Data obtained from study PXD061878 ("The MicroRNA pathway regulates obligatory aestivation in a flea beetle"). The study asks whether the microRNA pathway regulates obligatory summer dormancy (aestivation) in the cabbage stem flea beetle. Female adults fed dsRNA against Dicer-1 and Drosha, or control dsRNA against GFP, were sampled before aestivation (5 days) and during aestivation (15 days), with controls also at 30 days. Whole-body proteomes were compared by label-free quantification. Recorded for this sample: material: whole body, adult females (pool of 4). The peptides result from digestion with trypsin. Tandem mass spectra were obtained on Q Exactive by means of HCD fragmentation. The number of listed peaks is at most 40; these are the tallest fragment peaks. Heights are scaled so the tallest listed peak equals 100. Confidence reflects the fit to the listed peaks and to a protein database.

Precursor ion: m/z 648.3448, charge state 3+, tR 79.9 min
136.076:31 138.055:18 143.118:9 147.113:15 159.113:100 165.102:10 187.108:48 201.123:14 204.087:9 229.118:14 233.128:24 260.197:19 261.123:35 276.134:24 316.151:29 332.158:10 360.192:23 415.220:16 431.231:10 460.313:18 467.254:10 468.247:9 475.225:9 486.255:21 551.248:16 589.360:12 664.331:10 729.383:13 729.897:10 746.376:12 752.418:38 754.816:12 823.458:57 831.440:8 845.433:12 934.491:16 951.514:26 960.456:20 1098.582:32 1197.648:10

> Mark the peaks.
  147.11 y1 +K
  260.20 y2 +L
  460.31 y4 +SI
  589.36 y5 +E
  752.42 y6 +Y
  823.46 y7 +A
  951.51 y8 +Q
  1098.58 y9 +F
  1197.65 y10 +V
  729.38 y12^2 +PY
  187.11 b2 +SV
  316.15 b3 +E
  415.22 b4 +V
  486.26 b5 +A
  746.38 b7 +PY
  845.43 b8 +V
  934.49 y8-NH3
  467.25 y8-H2O^2
  468.25 b5-H2O
  159.11 a2
  201.12 int SI
  229.12 int VE
  233.13 int PY-CO
  261.12 int PY
  276.13 int FQ
  332.16 int APY
  360.19 int PYV
  431.23 int VAPY
  136.08 immonium Y

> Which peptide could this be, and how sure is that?
SVEVAPYVFQAYESILK
How sure: confident, 99%
Next best: none in contention